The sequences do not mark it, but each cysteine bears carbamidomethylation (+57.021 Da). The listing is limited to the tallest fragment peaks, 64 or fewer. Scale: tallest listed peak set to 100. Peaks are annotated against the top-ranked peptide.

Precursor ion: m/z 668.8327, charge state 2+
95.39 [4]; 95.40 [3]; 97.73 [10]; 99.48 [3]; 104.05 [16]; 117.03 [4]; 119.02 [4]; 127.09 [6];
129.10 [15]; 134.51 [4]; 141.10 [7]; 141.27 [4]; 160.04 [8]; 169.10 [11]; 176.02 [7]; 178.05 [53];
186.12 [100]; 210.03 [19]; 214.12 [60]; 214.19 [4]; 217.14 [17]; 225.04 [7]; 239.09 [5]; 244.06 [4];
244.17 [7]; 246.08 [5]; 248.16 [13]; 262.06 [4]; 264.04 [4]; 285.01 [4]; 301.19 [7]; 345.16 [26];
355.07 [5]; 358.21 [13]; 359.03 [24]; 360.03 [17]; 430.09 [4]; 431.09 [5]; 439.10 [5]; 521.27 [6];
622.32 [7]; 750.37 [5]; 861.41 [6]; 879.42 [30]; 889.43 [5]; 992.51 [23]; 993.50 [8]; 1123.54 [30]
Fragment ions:
m/z 104.05: imm M
m/z 129.10: y1-H2O
m/z 186.12: a2
m/z 214.12: b2
m/z 244.17: y2
m/z 301.19: y3
m/z 345.16: b3
m/z 358.21: y4
m/z 521.27: y5
m/z 622.32: y6
m/z 750.37: y7
m/z 861.41: y8-H2O
m/z 879.42: y8
m/z 992.51: y9
m/z 1123.54: y10
Top candidate: NVMIEQTYGGPK
How sure: 99%
Modifications: none
Formula: C58H93N15O19S
Error: +1.2 ppm
Share of listed intensity explained: 55%
Bond coverage: 9 of 11
Protein's organism: Chlamydomonas reinhardtii
Order taken from the database: N1-V2, P11-K12

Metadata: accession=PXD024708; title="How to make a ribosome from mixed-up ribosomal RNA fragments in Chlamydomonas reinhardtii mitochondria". Material from Chlamydomonas reinhardtii was analysed. Protease for the digest: trypsin. The experiment used Q Exactive as its mass spectrometer.